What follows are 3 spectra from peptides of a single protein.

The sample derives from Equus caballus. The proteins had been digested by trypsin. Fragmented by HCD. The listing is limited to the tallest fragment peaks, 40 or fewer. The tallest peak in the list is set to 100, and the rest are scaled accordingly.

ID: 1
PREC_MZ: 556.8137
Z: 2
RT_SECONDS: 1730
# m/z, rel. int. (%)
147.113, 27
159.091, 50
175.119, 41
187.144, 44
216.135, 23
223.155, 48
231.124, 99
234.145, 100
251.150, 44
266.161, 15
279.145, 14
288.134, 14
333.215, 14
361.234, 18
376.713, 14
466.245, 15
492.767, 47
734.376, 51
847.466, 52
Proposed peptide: KHINTWVSK, high
Fragment matches:
147.113  y1 +K
234.145  y2 +S
333.215  y3 +V
734.376  y6 +NTW
847.466  y7 +I
492.767  y8 2+ +H
266.161  b2 +KH
216.135  y2-H2O
361.234  b3-H2O
223.155  HI-CO internal
251.150  HI internal
288.134  TW internal
159.091  W immonium

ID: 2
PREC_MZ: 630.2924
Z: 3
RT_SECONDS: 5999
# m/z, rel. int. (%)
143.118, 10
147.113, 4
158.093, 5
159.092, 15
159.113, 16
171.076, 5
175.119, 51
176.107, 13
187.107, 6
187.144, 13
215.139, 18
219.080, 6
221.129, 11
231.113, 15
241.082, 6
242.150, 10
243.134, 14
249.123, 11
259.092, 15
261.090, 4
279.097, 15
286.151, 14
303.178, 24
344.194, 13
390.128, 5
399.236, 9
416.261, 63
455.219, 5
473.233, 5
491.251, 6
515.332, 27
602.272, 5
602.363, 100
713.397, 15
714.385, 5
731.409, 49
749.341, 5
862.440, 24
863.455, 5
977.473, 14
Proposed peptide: FTLEEEYDMESVLQR, high
Fragment matches:
175.119  y1 +R
303.178  y2 +Q
416.261  y3 +L
515.332  y4 +V
602.363  y5 +S
731.409  y6 +E
862.440  y7 +M
977.473  y8 +D
249.123  b2 +FT
491.251  b4 +LE
749.341  b6 +EE
158.093  y1-NH3
286.151  y2-NH3
399.236  y3-NH3
713.397  y6-H2O
714.385  y6-NH3
231.113  b2-H2O
344.194  b3-H2O
221.129  a2
159.113  SV-CO internal
187.107  SV internal
187.144  TL-CO internal
215.139  TL internal
241.082  EE-H2O internal
242.150  LQ internal
243.134  LE internal
259.092  EE internal
261.090  ME internal
279.097  YD internal

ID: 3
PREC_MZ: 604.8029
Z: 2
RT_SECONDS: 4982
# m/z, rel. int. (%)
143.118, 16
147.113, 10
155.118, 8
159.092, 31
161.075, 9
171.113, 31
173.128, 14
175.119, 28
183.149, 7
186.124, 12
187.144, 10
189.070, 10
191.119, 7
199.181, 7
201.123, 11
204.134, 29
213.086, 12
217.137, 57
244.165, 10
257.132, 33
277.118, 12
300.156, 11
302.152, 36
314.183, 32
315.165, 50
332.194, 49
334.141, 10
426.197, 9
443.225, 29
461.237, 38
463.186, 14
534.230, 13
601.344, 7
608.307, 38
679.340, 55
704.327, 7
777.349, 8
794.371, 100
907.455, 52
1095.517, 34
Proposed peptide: LGMLDAFEQGK, high
Fragment matches:
147.113  y1 +K
204.134  y2 +G
332.194  y3 +Q
461.237  y4 +E
608.307  y5 +F
679.340  y6 +A
794.371  y7 +D
907.455  y8 +L
1095.517  y10 +GM
171.113  b2 +LG
302.152  b3 +M
186.124  y2-H2O
314.183  y3-H2O
315.165  y3-NH3
443.225  y4-H2O
777.349  y7-NH3
143.118  a2
161.075  GM-CO internal
189.070  GM internal
277.118  FE internal
300.156  LDA internal
334.141  DAF internal
463.186  DAFE internal

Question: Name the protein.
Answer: Serpin B8 (SERPINB9, A0A9L0RGU0).

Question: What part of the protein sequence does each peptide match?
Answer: KHINTWVSK (136-144), FTLEEEYDMESVLQR (278-292), LGMLDAFEQGK (293-303).

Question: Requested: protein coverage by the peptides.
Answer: Of 381 residues, they cover 35 (9%).